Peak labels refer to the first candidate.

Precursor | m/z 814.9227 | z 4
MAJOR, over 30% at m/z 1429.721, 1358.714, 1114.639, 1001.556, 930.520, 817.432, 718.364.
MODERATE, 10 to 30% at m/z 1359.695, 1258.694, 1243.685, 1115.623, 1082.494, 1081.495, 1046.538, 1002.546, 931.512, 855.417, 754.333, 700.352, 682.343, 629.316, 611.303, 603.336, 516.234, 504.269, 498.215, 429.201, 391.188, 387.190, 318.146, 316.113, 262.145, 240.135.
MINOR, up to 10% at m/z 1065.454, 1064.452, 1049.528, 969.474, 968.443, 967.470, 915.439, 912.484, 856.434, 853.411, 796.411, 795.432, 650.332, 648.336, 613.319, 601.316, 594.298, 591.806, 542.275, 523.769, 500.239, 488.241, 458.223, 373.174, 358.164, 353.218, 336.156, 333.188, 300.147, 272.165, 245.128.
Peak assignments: 458.223 -> b8(2+), 488.241 -> b4, 523.769 -> y10(2+), 591.806 -> b11(2+), 648.336 -> b12(2+), 650.332 -> y6, 915.439 -> b8, 969.474 -> b18(2+), 1046.538 -> y10
What it could be:
1. GH[+57.0215]HVAQLDPLGILDADLDSSVPADIISSTDK	0.15
2. GHH[+57.0215]VAQLDPLGILDADLDSSVPADIISSTDK	0.15
3. another sequence or form	0.70
Localization is not certain.
Precursor neutral mass: 3255.662 Da

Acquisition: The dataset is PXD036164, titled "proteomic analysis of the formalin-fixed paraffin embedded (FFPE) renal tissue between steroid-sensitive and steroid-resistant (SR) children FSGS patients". The sample material stems from Homo sapiens. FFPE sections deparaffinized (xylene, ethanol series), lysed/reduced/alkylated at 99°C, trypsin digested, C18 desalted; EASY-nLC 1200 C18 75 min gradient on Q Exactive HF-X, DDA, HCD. Sample details: material: kidney biopsy, formalin-fixed paraffin-embedded; clinical group: focal segmental glomerulosclerosis (children). Digestion protease: trypsin. Method used for fragmentation: HCD.